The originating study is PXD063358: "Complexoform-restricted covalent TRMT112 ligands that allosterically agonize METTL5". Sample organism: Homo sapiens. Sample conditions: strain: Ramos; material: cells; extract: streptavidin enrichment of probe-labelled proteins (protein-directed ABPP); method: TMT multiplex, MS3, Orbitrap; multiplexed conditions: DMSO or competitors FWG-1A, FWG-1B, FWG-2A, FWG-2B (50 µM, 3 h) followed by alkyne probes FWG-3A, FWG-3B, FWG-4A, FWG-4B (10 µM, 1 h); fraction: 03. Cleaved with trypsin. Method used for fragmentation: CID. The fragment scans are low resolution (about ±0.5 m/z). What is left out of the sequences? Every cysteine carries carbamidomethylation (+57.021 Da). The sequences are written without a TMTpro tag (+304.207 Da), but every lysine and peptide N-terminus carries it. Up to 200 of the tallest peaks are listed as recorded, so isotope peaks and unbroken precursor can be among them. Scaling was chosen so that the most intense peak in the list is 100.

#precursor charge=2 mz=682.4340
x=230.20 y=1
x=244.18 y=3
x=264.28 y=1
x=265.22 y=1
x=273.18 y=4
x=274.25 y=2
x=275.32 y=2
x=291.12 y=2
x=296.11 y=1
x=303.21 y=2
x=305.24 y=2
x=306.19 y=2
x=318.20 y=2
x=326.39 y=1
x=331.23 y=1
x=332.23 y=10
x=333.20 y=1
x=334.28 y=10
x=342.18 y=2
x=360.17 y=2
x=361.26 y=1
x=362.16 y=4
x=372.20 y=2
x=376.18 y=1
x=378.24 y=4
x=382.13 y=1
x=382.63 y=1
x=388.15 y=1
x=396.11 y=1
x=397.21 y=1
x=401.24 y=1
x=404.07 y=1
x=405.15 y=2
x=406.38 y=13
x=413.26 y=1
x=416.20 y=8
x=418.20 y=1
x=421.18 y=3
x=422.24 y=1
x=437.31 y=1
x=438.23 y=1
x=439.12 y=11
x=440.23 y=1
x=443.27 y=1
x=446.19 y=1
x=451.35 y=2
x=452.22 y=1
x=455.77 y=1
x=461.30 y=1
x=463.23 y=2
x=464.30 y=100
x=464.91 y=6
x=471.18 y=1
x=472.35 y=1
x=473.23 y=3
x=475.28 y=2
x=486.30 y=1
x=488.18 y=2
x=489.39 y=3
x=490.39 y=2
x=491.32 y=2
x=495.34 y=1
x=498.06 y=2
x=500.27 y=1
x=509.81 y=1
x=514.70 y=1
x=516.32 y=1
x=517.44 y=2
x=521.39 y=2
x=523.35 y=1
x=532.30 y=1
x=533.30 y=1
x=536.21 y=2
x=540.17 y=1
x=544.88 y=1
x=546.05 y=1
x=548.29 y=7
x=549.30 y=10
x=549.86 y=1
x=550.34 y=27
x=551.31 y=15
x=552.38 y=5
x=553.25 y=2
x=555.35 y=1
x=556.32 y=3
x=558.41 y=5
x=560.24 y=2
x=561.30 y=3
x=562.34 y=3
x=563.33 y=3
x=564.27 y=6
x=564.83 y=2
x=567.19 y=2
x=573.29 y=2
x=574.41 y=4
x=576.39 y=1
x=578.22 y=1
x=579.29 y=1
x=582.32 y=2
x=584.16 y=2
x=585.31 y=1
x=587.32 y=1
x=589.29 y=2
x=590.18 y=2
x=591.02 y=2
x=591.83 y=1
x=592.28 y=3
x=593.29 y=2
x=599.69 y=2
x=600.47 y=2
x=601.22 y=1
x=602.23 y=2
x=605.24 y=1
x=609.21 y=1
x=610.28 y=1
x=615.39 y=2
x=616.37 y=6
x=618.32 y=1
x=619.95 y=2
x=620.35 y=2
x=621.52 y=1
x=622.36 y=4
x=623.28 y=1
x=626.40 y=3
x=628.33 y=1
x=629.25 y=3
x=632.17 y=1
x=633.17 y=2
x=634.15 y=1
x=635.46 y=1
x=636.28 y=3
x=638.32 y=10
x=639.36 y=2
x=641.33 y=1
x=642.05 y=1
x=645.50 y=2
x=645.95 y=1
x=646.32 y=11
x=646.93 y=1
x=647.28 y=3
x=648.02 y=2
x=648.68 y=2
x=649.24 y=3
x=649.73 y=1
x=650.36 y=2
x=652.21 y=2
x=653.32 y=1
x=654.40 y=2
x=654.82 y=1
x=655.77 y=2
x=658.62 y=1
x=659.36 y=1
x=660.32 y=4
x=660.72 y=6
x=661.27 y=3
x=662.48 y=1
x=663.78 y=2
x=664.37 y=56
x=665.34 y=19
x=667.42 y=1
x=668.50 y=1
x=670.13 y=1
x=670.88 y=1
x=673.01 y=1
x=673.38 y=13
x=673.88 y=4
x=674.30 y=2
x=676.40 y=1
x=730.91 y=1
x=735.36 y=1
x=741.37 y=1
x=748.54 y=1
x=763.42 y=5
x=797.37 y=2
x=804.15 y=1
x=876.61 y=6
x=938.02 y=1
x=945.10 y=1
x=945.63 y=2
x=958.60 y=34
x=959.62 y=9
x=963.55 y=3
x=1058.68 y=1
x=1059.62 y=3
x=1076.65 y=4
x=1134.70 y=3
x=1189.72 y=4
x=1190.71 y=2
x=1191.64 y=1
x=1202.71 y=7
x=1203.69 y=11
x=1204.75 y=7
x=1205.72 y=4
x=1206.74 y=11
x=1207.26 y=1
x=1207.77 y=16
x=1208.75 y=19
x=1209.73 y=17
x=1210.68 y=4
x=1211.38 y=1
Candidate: TPLFISLLR - 0.90
Modifications: only the fixed ones
Molecular formula: C59[13C]7H111N13[15N]2O15
Calculated mass: 1362.8560 Da
Protein: Phosphatidylinositol-3,5-bisphosphate 3-phosphatase MTMR14 (MTMR14, Q8NCE2)
Precursor neutral mass: 1362.853 Da
Residues whose order the peaks leave open: P2-L3
Interpreted peaks:
mz,ion
378.24,a1
406.38,b1
616.37,b3
673.38,p-18^2+
763.42,b4
876.61,b5
945.63,b6-18
958.60,y8
959.62,y8 M+1
963.55,b6
1076.65,b7
1189.72,b8
1190.71,b8 M+1